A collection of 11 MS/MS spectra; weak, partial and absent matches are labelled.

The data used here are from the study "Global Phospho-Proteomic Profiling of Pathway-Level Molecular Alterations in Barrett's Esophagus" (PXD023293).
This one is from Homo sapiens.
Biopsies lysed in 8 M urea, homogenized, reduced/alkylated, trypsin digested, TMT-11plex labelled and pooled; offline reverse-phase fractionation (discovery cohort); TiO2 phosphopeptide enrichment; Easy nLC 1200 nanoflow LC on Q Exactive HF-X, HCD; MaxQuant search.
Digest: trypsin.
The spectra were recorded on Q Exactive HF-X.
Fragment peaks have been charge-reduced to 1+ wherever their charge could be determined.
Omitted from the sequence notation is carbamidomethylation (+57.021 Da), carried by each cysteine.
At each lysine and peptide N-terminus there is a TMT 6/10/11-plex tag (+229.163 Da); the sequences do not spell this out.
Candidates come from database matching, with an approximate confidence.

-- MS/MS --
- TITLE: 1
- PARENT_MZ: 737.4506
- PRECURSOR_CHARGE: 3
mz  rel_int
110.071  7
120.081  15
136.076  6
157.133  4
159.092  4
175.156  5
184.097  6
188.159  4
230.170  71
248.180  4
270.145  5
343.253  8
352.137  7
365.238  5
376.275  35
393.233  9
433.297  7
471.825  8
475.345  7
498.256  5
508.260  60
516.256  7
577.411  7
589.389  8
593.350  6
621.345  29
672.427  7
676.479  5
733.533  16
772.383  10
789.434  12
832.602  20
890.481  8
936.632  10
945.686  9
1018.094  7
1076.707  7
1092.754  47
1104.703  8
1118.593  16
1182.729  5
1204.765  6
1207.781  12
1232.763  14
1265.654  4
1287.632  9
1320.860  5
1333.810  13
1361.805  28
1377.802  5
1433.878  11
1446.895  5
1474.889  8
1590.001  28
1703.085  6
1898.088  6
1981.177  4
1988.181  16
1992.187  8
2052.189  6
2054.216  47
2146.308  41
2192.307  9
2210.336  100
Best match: YDLPATIDFIVKK
Assignment confidence: 0.99
Explained peaks: 120.081: immonium F; 136.076: immonium Y; 230.170: intact tag; 270.145: internal PAT; 365.238: a1; 376.275: y1; 393.233: b1; 498.256: internal PATID; 508.260: b2; 593.350: a3; 621.345: b3; 733.533: y2; 789.434: b5; 832.602: y3; 890.481: b6; 945.686: y4; 1092.754: y5; 1118.593: b8; 1207.781: y6; 1265.654: b9; 1320.860: y7; 1590.001: y10; 1703.085: y11; 2210.336: prec

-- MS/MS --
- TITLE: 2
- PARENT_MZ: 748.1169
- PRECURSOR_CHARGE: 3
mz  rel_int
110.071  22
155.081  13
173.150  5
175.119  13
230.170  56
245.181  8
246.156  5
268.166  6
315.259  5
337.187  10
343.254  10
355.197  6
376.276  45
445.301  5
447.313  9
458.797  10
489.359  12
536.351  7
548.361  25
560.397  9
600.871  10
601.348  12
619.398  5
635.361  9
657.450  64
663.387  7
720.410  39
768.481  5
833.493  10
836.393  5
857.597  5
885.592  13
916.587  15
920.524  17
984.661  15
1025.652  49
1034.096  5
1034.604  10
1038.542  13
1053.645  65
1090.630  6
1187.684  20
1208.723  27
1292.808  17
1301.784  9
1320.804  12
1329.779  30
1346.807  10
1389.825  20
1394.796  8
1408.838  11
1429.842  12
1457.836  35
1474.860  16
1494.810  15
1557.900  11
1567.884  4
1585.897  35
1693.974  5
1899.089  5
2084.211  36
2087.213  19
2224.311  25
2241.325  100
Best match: INKAVSEEQQPALK
Assignment confidence: 0.99
Explained peaks: 230.170: intact tag; 245.181: y2^2; 315.259: a1; 343.254: b1; 376.276: y1; 489.359: y2; 536.351: b6^2; 560.397: y3; 600.871: b7^2; 657.450: y4; 720.410: b9-18^2; 768.481: y5-17; 857.597: a4; 885.592: b4; 984.661: b5; 1301.784: a8; 1329.779: b8; 1429.842: a9; 1457.836: b9; 1557.900: a10; 1567.884: b10-18; 1585.897: b10

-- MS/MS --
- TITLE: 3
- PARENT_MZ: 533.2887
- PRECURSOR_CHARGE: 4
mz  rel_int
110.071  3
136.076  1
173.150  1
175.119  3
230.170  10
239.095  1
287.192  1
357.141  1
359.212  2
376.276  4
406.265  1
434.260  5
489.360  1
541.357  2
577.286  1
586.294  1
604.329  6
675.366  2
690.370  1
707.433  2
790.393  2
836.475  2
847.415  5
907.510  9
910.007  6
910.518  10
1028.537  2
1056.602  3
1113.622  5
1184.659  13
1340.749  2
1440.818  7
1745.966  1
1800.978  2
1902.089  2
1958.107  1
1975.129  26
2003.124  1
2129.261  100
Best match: DGIVTADIIGVANEDSRR
Assignment confidence: 0.60
Explained peaks: 175.119: y1; 230.170: intact tag; 847.415: y7; 1184.659: b10

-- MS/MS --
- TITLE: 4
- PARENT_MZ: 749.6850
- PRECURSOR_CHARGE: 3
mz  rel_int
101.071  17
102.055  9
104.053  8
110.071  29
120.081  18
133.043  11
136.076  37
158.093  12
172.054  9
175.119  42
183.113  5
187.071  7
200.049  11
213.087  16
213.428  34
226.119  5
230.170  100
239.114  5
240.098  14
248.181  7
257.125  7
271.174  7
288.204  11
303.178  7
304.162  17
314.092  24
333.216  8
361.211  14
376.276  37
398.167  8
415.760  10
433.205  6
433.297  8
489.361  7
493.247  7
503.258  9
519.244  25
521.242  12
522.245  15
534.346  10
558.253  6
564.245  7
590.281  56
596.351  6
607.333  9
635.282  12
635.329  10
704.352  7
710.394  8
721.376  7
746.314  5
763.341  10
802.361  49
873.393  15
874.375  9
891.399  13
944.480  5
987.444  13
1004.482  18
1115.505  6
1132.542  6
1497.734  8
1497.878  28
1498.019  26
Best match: CEAPDANQQLQQAMEER
Assignment confidence: 0.99
Explained peaks: 101.071: immonium Q; 102.055: immonium E; 104.053: immonium M; 133.043: immonium C(cam); 158.093: y1-17; 175.119: y1; 230.170: intact tag; 304.162: y2; 398.167: internal PDAN; 433.205: y3; 519.244: b2; 564.245: y4; 590.281: b3; 635.282: y5; 746.314: y6-17; 763.341: y6; 802.361: b5; 873.393: b6; 874.375: y7-17; 891.399: y7; 987.444: b7; 1004.482: y8; 1115.505: b8; 1132.542: y9

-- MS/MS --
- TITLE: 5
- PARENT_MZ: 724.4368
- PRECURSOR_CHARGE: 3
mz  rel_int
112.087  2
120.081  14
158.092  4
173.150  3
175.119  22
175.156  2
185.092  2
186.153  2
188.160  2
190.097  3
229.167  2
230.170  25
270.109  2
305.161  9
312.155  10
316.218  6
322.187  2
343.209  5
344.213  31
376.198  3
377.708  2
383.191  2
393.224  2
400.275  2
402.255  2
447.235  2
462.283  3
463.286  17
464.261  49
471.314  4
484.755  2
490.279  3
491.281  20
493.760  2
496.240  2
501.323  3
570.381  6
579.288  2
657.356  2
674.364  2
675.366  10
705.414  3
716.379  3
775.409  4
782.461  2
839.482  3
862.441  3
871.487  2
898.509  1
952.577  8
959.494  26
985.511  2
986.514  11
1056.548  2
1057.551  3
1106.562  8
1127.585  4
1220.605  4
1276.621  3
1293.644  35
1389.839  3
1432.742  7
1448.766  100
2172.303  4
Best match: GLAVPDGPLGLPPKPER
Assignment confidence: 0.90
Explained peaks: 112.087: immonium R-17; 158.092: y1-17; 175.119: y1; 230.170: intact tag; 400.275: b2; 471.314: b3; 570.381: b4; 782.461: b6; 839.482: b7; 952.577: y6; 1389.839: y11

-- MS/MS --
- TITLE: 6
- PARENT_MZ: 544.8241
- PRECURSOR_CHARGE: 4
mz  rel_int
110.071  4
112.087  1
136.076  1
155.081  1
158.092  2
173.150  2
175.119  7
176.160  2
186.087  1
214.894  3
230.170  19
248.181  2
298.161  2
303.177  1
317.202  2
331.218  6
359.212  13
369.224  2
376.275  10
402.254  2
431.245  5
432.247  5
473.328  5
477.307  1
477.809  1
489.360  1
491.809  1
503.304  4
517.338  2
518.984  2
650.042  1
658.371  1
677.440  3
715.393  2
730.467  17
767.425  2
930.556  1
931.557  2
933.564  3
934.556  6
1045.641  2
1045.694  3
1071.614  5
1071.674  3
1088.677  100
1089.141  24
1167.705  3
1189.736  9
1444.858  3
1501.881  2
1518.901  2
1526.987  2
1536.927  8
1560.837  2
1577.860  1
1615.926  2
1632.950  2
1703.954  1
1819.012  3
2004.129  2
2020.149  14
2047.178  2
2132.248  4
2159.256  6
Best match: SNINGPGTPRPLNRPK
Assignment confidence: 0.90
Explained peaks: 112.087: immonium R-17; 230.170: intact tag; 317.202: b1; 376.275: y1; 431.245: b2; 473.328: y2; 477.307: y6^2; 477.809: y6^2 iso1; 658.371: b4; 715.393: b5; 1189.736: y8-17; 1444.858: y11-17; 1501.881: y12-17; 1518.901: y12; 1615.926: y13-17; 1632.950: y13; 1703.954: b14

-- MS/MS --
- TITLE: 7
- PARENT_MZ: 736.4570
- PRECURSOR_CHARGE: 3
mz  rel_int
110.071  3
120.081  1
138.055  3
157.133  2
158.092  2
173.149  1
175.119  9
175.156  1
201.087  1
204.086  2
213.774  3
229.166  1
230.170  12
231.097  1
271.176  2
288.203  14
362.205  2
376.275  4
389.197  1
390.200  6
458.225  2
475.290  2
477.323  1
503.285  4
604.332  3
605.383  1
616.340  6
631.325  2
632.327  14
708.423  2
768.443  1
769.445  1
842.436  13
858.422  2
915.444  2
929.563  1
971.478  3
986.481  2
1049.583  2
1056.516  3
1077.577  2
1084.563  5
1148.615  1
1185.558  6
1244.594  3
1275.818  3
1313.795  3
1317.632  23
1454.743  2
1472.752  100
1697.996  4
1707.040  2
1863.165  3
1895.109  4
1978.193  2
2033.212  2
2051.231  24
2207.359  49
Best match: DKTEPIKGFQK
Assignment confidence: 0.90
Explained peaks: 120.081: immonium F; 230.170: intact tag; 376.275: y1; 708.423: y4; 1275.818: y7; 1863.165: y10; 2207.359: prec

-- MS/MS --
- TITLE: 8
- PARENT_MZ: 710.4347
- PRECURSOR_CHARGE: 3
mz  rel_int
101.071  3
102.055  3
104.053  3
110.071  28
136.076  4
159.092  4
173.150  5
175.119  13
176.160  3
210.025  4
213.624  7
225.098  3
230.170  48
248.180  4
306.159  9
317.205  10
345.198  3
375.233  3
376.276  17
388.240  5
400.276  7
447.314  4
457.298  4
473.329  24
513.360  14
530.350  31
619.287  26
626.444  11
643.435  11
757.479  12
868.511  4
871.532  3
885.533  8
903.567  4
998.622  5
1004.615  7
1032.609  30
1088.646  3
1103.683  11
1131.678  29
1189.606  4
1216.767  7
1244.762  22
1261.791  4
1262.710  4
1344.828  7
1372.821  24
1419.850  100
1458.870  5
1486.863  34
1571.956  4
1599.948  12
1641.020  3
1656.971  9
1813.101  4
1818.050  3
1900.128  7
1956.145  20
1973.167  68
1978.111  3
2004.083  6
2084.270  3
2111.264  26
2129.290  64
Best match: SATGKEVLQNLGPK
Assignment confidence: 0.99
Explained peaks: 101.071: immonium Q; 102.055: immonium E; 230.170: intact tag; 317.205: b1; 376.276: y1; 388.240: b2; 473.329: y2; 530.350: y3; 643.435: y4; 757.479: y5; 868.511: y6-17; 871.532: y12^2; 885.533: y6; 903.567: b5; 998.622: y7; 1004.615: a6; 1032.609: b6; 1103.683: a7; 1131.678: b7; 1216.767: a8; 1244.762: b8; 1344.828: a9; 1372.821: b9; 1458.870: a10; 1486.863: b10; 1571.956: a11; 1599.948: b11; 1641.020: y11; 1656.971: b12; 1813.101: y13; 2129.290: prec

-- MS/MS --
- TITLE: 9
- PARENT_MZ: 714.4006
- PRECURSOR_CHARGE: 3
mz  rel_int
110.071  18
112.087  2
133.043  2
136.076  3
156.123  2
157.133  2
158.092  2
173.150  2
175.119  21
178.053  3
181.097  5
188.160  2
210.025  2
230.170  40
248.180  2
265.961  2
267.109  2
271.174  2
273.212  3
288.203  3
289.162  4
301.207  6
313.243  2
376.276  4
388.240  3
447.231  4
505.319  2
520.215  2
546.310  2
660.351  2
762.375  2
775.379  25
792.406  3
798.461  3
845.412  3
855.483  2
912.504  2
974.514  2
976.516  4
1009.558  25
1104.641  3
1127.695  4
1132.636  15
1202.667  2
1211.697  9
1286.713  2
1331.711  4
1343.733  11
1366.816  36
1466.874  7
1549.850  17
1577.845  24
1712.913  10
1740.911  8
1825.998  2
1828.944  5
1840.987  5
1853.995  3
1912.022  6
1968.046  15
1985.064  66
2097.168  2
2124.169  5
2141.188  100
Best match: ASGTNDKPGGPHYILR
Assignment confidence: 0.99
Explained peaks: 110.071: immonium H; 112.087: immonium R-17; 136.076: immonium Y; 158.092: y1-17; 175.119: y1; 230.170: intact tag; 271.174: y2-17; 273.212: a1; 288.203: y2; 301.207: b1; 388.240: b2; 546.310: b4; 660.351: b5; 775.379: b6; 798.461: y6; 855.483: y7; 912.504: y8; 1009.558: y9; 1104.641: a7; 1132.636: b7; 1286.713: b9; 1343.733: b10; 1366.816: y10; 1549.850: a12; 1577.845: b12; 1712.913: a13; 1740.911: b13; 1825.998: a14; 1840.987: y15; 1853.995: b14; 2141.188: prec

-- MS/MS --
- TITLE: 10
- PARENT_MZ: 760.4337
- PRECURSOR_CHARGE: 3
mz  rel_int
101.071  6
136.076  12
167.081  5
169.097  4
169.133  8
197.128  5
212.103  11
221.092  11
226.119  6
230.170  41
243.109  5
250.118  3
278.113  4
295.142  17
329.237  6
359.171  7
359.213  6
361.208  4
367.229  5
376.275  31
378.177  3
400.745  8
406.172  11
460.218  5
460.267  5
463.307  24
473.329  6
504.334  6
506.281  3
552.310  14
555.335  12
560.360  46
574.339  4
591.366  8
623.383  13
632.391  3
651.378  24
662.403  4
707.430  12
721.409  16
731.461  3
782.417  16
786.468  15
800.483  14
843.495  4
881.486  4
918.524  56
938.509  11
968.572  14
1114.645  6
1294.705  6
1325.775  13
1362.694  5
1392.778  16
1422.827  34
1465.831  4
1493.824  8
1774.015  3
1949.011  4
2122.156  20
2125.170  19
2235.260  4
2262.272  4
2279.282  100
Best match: EFLSAKEETPGAGQK
Assignment confidence: 0.90
Explained peaks: 101.071: immonium Q; 230.170: intact tag; 359.213: b1; 376.275: y1; 504.334: y2; 506.281: b2; 591.366: a3; 632.391: y4; 786.468: y6; 1392.778: b8; 1465.831: a9; 1493.824: b9; 1774.015: y13; 2279.282: prec

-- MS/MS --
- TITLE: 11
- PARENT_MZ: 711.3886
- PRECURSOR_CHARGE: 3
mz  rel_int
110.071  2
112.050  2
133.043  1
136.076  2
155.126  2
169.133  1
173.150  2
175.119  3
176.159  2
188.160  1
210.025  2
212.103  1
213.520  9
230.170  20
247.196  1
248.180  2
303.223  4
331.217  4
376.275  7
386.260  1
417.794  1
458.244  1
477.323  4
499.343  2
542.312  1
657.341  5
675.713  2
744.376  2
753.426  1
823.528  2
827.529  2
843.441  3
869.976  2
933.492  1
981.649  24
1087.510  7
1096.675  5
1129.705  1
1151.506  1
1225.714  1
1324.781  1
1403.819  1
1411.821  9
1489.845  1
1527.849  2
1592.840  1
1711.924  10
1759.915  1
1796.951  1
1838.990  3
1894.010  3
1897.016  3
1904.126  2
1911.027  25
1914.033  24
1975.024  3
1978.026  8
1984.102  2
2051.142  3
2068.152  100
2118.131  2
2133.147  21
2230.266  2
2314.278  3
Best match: TM(+15.99)QDSVEDFKTK
Assignment confidence: 0.99
Explained peaks: 230.170: intact tag; 303.223: a1; 331.217: b1; 376.275: y1; 417.794: y3^2; 477.323: y2; 542.312: b3-64; 657.341: b4-64; 744.376: b5-64; 843.441: b6-64; 981.649: y4; 1087.510: b8-64; 1096.675: y5; 1151.506: b8; 1225.714: y6; 1324.781: y7; 1411.821: y8